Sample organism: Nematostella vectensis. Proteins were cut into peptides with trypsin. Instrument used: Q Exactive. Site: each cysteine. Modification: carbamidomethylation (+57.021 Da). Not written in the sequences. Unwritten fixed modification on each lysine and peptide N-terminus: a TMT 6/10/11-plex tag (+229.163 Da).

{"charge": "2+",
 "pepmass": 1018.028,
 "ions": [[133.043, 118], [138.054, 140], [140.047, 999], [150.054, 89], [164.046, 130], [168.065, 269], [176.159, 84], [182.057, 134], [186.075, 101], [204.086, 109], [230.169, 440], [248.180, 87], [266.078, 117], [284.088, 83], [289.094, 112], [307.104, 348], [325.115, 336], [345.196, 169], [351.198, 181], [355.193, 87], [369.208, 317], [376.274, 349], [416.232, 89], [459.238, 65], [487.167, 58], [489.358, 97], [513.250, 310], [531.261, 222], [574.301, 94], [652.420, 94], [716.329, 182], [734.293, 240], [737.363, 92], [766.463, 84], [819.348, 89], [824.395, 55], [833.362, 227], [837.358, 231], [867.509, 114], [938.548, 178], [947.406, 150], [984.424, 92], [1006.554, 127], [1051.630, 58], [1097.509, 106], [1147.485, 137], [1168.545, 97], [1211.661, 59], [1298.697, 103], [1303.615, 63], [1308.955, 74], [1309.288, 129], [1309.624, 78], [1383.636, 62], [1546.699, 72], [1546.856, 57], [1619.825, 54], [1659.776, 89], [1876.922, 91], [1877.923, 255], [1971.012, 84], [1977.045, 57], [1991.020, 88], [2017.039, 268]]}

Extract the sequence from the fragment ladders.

For the precursor at m/z 1018.028 in charge state 2+, the neutral mass is 2034.041 Da.

The y series is read from the C-terminus and starts from water plus a proton (19.018):
y1 376.274: +357.256 = K(+229.16)
y2 489.358: +113.084 = L/I
y3 652.420: +163.062 = Y
y4 766.463: +114.043 = N
y5 867.509: +101.046 = T
y6 938.548: +71.039 = A
y7 1051.630: +113.082 = L/I
y8 1211.661: +160.031 = C(+57.02)
y9 1298.697: +87.036 = S
y? 1619.825: +321.128 = a stretch of undetermined residues
The whole peptide (MH+) lies 415.22 above the last y ion, matching a gap that could be W, or A + D, or E + G, after taking off the terminal +229.16

From the N-terminus, the b series, with one proton (1.007) as its origin:
b1 345.196: +344.189 = D with the terminal +229.16
b2 416.232: +71.036 = A
b4 574.301: +158.069 = a gap that could be A + S, or G + T
b5 737.363: +163.062 = Y
b6 824.395: +87.032 = S
b7 984.424: +160.029 = C(+57.02)
b8 1097.509: +113.085 = L/I
b9 1168.545: +71.036 = A
b11 1383.636: +215.091 = a gap that could be N + T, or Q + S
b12 1546.699: +163.063 = Y
b13 1659.776: +113.077 = L/I
Whole peptide (MH+, less water) minus the last b ion: 357.26 = K(+229.16)

That gives DA{158.069}YSCLATNYLK; these steps do not settle the rest. Mass does not tell L from I, so L stands for either.

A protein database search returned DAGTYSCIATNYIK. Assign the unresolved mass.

GT weighs 158.069, for the gap of 158.069.
Whole peptide: calculated 2034.050 Da, measured 2034.041.

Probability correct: 99%
Ion assignments: y1 (376.27), y2 (489.36), y3 (652.42), y4 (766.46), y5 (867.51), y6 (938.55), y7 (1051.63), y8 (1211.66), y9 (1298.70), y12 (1619.83), b1 (345.20), b2 (416.23), b4 (574.30), b5 (737.36), b6 (824.40), b7 (984.42), b8 (1097.51), b9 (1168.55), b11 (1383.64), b12 (1546.70), b13 (1659.78), imm(C(cam)) (133.04), cleaved tag (230.17)